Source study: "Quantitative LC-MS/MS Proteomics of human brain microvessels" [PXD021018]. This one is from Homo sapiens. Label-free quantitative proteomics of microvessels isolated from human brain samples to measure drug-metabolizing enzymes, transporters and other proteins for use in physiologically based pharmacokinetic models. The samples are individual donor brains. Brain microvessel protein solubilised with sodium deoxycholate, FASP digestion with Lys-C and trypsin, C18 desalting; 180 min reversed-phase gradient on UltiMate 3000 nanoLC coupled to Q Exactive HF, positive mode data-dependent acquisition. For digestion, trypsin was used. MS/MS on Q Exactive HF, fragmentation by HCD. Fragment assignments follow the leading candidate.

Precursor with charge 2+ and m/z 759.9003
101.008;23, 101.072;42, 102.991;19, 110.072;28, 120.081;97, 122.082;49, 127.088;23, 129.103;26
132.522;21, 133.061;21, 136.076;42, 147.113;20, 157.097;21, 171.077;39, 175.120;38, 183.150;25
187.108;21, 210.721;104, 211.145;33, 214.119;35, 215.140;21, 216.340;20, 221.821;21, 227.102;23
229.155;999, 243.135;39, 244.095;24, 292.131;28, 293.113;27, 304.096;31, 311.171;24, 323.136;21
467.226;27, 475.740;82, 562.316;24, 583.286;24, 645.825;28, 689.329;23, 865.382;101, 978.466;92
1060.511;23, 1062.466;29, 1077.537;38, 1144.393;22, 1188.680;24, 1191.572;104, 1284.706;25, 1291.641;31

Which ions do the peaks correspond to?
- 101.072: Imm-Q
- 110.072: Imm-H
- 211.145: y2-H2O
- 214.119: internal-VN
- 215.140: a2
- 229.155: y2
- 243.135: b2
- 311.171: internal-NVP
- 645.825: b11++
- 865.382: b7
- 978.466: b8
- 1060.511: b9-NH3
- 1077.537: b9
- 1191.572: b10

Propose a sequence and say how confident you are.
#1 LEQEHNNLVNVPL, 0.99